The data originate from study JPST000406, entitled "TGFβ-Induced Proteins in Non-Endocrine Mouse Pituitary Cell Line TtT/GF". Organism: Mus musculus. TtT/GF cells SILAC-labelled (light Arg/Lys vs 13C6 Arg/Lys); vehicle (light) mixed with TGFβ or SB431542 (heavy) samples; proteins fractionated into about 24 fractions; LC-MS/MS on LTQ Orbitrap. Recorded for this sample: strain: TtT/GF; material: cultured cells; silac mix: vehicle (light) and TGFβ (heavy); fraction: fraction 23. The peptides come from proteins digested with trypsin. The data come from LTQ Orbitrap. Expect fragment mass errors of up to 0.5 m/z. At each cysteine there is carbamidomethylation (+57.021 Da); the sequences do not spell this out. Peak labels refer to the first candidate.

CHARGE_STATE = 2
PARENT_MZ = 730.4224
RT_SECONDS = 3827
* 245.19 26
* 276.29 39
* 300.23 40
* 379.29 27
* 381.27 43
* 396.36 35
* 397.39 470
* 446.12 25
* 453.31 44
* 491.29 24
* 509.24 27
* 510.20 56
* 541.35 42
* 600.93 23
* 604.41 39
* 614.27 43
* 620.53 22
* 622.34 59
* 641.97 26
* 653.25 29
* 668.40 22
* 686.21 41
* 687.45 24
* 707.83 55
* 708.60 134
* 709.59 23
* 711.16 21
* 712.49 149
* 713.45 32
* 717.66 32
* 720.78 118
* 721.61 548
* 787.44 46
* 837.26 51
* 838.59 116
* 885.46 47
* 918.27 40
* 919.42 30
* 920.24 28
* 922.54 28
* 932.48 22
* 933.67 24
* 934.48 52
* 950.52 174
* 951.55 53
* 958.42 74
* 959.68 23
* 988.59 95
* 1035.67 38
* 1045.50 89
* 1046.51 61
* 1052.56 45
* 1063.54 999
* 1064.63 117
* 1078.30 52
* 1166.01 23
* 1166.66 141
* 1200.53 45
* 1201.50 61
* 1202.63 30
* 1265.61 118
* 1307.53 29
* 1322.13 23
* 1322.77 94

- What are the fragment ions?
  300.23 -> y2+ | 397.39 -> y3+ | 510.20 -> y4+ | 838.59 -> y7+ | 1052.56 -> y9+ | 1166.66 -> y10+ | 1265.61 -> y11+ | 1322.77 -> y12+ | 509.24 -> b5+ | 622.34 -> b6+ | 837.26 -> b8+ | 950.52 -> b9+ | 1063.54 -> b10+ | 379.29 -> y3-H2O+ | 934.48 -> y8-NH3+ | 491.29 -> b5-H2O+ | 932.48 -> b9-H2O+ | 1045.50 -> b10-H2O+ | 721.61 -> parent-H2O++ | 1064.63 -> b10+ M+1

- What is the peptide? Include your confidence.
  HGVNTISQIIPFK[+6.0201] (almost certain, 99%)

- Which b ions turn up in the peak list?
  b5, b6, b8, b9 and b10.

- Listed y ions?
  y2, y3, y4, y7, y9, y10, y11 and y12.